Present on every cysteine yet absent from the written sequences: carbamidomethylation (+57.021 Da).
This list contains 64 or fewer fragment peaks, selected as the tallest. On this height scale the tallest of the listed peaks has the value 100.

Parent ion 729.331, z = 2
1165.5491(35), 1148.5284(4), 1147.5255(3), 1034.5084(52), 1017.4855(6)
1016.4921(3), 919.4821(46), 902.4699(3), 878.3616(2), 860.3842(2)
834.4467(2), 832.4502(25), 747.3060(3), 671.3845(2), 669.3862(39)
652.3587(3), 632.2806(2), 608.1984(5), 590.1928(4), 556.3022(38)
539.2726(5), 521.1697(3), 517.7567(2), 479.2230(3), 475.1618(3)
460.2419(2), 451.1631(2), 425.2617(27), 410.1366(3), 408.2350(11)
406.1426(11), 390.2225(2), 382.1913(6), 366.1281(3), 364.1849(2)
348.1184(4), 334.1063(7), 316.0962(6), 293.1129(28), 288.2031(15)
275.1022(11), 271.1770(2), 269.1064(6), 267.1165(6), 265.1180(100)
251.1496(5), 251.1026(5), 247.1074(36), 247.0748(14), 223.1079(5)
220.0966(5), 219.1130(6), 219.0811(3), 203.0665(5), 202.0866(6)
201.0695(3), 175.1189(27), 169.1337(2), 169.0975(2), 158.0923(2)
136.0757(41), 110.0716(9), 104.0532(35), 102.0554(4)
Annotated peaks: 175.1189 is y1+, 288.2031 is y2+, 425.2617 is y3+, 556.3022 is y4+, 669.3862 is y5+, 832.4502 is y6+, 919.4821 is y7+, 460.2419 is y7++, 1034.5084 is y8+, 517.7567 is y8++, 1165.5491 is y9+, 293.1129 is b2+, 158.0923 is y1-NH3+, 271.1770 is y2-NH3+, 408.2350 is y3-NH3+, 539.2726 is y4-NH3+, 652.3587 is y5-NH3+, 1016.4921 is y8-H2O+, 1017.4855 is y8-NH3+, 1148.5284 is y9-NH3+, 275.1022 is b2-H2O+, 406.1426 is b3-H2O+, 521.1697 is b4-H2O+, 608.1984 is b5-H2O+, 102.0554 is a1+, 265.1180 is a2+, 203.0665 is internal DS, 219.0811 is internal MD-CO, 223.1079 is internal SY-CO, 247.0748 is internal MD, 251.1026 is internal SY, 251.1496 is internal HL, 269.1064 is internal MH, 316.0962 is internal MDS-H2O, 334.1063 is internal MDS, 348.1184 is internal DSY-H2O, 364.1849 is internal SYL, 366.1281 is internal DSY, 382.1913 is internal LMH, 410.1366 is internal YMD, 104.0532 is imm(M), 110.0716 is imm(H), 136.0757 is imm(Y)
Sequence: EYMDSYLMHLR
P(correct): 99%
Modified residues: none | Share of listed intensity explained: 87% | Backbone bonds with an ion: 9 of 10 | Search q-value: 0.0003 | Precursor neutral mass: 1456.647 Da | Stretches of unproven order: E1-Y2

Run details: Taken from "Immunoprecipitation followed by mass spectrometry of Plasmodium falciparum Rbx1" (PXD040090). The sample under study is from Plasmodium falciparum 3D7. Conditions of this sample: genotype: episomal PfRbx1-myc expression; treatment: Myc-Trap immunoprecipitation; extract: anti-Myc immunoprecipitate eluate. Protein cleavage by trypsin. For these measurements the instrument was Q Exactive HF and fragmentation was done by HCD.